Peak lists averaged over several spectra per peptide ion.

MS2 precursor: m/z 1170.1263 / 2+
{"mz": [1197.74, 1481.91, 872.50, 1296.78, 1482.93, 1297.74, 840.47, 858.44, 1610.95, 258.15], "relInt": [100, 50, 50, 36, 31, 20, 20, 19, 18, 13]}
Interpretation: TLSQVEAEGQVLPDGTLLVGGQK, low
Peaks accounted for: 1197.74 is y12, 1481.91 is y15, 872.50 is y9, 1296.78 is y13, 1482.93 is y15 iso1, 1297.74 is y13 iso1, 840.47 is b8-H2O, 858.44 is b8, 1610.95 is y16, 258.15 is y2-NH3

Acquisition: Organism: Zea mays. MS/MS fragmentation: HCD. MS2 resolution: low (0.5 m/z tolerance).